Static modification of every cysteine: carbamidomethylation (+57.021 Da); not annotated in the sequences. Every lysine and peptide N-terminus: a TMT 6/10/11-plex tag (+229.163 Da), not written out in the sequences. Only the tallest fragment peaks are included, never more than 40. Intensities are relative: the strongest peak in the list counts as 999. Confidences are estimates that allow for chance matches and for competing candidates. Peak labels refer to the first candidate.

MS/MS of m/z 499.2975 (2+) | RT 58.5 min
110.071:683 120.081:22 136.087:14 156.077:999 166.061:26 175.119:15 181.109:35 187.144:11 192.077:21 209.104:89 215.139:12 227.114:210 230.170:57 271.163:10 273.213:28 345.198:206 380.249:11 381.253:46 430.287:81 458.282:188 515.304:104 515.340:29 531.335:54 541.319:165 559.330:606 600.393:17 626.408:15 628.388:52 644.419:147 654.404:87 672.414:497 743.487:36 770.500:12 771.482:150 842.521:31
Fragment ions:
110.071 → imm. H
156.077 → y1
187.144 → int IT-CO
209.104 → y2-H2O
215.139 → int IT
227.114 → y2
230.170 → tag ion
345.198 → b1
430.287 → a2
458.282 → b2
531.335 → a3
541.319 → b3-H2O
559.330 → b3
644.419 → a4
654.404 → b4-H2O
672.414 → b4
743.487 → a5
771.482 → b5
842.521 → b6
Possible peptides:
1. DITLVAH (very strong)
Calculated mass: 996.5807 Da; Precursor mass error: -0.2 ppm; Matched intensity: 90%; Backbone bonds with an ion: 6 of 6; Protein: Pyruvate dehydrogenase E1 component subunit beta, mitochondrial (Pdhb, Q7K5K3); Organism: Drosophila melanogaster; Observed mass: 996.580 Da

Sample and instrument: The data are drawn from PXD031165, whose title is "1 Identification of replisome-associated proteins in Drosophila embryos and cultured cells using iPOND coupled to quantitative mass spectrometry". The sample material stems from Drosophila melanogaster. Sample details: extract: iPOND streptavidin pull-down of EdU-labelled nascent chromatin; multiplexed conditions: EdU pulse and thymidine chase replicates. Digestion: trypsin. Ions fragmented via HCD.